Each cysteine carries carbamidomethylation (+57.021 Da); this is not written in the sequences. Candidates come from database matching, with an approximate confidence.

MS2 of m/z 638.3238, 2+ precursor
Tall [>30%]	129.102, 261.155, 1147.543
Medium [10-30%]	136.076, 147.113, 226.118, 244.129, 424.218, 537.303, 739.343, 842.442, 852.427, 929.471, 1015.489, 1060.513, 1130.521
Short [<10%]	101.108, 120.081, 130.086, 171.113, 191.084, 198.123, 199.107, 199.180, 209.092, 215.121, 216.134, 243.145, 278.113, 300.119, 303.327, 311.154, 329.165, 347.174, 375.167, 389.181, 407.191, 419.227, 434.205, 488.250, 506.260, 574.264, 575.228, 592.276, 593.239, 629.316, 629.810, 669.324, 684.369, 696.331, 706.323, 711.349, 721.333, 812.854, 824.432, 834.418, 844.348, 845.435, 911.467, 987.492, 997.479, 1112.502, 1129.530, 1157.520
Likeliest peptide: KSMSGTFLYNK
P(correct): 0.99
Mods: none
Error: +0.1 ppm
Intensity explained: 85%
Cleavages seen: 9 of 10
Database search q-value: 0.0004
Precursor neutral mass: 1274.633 Da
Order taken from the database: G5-T6
Matched peaks:
101.11,a_1
120.08,immonium F
129.10,y_1-H2O
130.09,y_1-NH3
136.08,immonium Y
147.11,y_1
198.12,b_2-H2O
199.11,b_2-NH3
216.13,b_2
243.15,y_2-H2O
244.13,y_2-NH3
261.16,y_2
278.11,YN internal
329.17,b_3-H2O
347.17,b_3
407.19,y_3-NH3
419.23,GTFL internal
424.22,y_3
434.21,b_4
537.30,y_4
574.26,b_6-H2O
592.28,b_6
629.32,p-H2O++
629.81,p-NH3++
684.37,y_5
711.35,a_7
721.33,b_7-H2O
739.34,b_7
824.43,y_7-H2O
834.42,b_8-H2O
842.44,y_7
852.43,b_8
911.47,y_8-H2O
929.47,y_8
987.49,a_9
997.48,b_9-H2O
1015.49,b_9
1060.51,y_9
1112.50,b_10-NH3
1129.53,b_10
1130.52,y_10-NH3
1147.54,y_10

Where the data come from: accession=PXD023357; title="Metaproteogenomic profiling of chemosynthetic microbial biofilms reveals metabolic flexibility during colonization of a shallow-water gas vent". The sample: organism: microbial mat metagenome (Epsilon- and Gammaproteobacteria); material: filamentous microbial biofilm; setting: shallow-water marine gas vent, about 3 m depth; extract: total protein, Laemmli buffer and urea, in-gel trypsin digest; method: label-free nanoLC-MS/MS, C18, Q Exactive HF, data-dependent acquisition. The peptides come from proteins digested with trypsin.